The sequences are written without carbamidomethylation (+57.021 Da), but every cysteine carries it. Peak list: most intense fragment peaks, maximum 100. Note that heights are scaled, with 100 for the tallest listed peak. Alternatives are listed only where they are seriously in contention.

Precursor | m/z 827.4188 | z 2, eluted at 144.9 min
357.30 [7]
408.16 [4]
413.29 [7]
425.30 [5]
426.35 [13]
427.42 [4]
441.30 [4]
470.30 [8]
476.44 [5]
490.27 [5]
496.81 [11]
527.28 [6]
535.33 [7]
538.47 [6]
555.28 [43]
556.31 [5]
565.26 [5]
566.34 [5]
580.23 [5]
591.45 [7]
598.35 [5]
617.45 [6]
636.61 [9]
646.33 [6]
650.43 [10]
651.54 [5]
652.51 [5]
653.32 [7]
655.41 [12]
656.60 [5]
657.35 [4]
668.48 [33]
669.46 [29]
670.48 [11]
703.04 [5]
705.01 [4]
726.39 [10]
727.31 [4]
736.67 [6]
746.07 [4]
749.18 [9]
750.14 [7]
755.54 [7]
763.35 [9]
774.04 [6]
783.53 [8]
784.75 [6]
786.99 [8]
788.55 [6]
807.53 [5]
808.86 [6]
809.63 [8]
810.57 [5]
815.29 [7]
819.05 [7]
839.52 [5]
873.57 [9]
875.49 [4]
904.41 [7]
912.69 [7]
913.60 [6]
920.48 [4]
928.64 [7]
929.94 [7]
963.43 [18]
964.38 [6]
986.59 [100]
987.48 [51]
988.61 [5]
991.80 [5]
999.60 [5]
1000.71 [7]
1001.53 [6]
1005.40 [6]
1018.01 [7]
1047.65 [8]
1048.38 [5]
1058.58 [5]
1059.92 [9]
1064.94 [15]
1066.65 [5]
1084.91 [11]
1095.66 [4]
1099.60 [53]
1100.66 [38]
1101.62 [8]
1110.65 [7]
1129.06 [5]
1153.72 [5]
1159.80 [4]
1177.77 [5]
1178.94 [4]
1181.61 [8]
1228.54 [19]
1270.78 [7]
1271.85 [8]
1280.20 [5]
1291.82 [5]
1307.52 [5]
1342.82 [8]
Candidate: AQILELPYAGDVSMF
Confidence: near certain, 99%
Modified residues: none
Precursor mass error: +6.7 ppm
Share of listed intensity explained: 44%
Bond coverage: 7 of 14
Protein: Plasminogen activator inhibitor 2 (SERPINB2, P05120)
Taxon: Homo sapiens
Precursor neutral mass: 1652.823 Da
Order taken from the database: A1-L4, P7-Y8, D11-V12, S13-F15
Fragment assignments: b4 = 426.35, b4 M+1 = 427.42, b5 = 555.28, b5 M+1 = 556.31, y5 = 598.35, b6-H2O = 650.43, y6 = 655.41, y6 M+1 = 656.60, b6 = 668.48, y7 = 726.39, y7 M+1 = 727.31, b8 = 928.64, y9 = 986.59, y9 M+1 = 987.48, b9 = 999.60, y10 = 1099.60, y10 M+1 = 1100.66, b11-H2O = 1153.72, y11 = 1228.54, b12 = 1270.78

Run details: The sample derives from Homo sapiens. The sample: strain: reconstructed human skin (full-thickness, in vitro); material: epidermis; treatment: unirradiated control; time: 0 hour. Digested with trypsin. Spectra were recorded on LTQ Orbitrap Velos using CID fragmentation. The fragment scans are low resolution (about ±0.5 m/z).